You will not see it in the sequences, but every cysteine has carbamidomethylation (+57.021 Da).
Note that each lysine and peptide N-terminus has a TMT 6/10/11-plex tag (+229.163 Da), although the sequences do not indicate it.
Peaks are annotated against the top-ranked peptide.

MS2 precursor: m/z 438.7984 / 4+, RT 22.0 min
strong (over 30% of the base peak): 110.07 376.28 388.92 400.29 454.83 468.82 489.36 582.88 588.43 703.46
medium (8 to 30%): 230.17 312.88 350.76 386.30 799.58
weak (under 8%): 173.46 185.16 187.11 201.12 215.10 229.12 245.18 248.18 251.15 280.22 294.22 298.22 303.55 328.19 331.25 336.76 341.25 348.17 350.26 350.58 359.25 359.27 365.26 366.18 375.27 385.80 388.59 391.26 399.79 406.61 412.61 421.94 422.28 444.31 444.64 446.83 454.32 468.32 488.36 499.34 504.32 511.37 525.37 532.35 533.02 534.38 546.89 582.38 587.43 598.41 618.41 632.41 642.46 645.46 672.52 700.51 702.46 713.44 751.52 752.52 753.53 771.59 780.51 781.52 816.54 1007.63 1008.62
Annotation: 110.07 (H immonium) | 187.11 (internal-DV-28) | 201.12 (internal-ID-28) | 215.10 (internal-DV) | 229.12 (internal-ID) | 230.17 (intact tag) | 245.18 (y2^2) | 251.15 (internal-HI) | 294.22 (b1^2) | 312.88 (b4^3) | 328.19 (internal-IDV) | 350.58 (b5^3) | 350.76 (b2^2) | 359.25 (y1-17) | 366.18 (internal-HID) | 376.28 (y1) | 388.92 (b6^3) | 400.29 (b3^2) | 421.94 (b7^3) | 422.28 (b7^3 13C) | 468.82 (b4^2) | 489.36 (y2) | 525.37 (b5^2) | 582.88 (b6^2) | 587.43 (b1) | 588.43 (y3) | 632.41 (b7^2) | 672.52 (a2) | 700.51 (b2) | 703.46 (y4) | 771.59 (a3) | 799.58 (b3) | 816.54 (y5)
Candidates, best first: {"KLVHIDVIK": "secure, 99%"}
Monoisotopic mass: 1751.1642 Da
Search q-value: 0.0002
Source protein: Dynein axonemal intermediate chain 1 (DNAI1, Q9UI46)

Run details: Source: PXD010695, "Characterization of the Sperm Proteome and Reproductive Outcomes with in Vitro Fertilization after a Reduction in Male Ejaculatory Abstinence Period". Taxonomy: Homo sapiens. Sperm proteins digested with trypsin; label-free LC-MS/MS proteomics and analysis of lysine modifications (trimethyl, butyryl, propionyl, malonyl). The sample: material: sperm from semen; clinical group: normal. Digestion of the proteins employed trypsin. MS instrument: Orbitrap Fusion | fragmentation: HCD.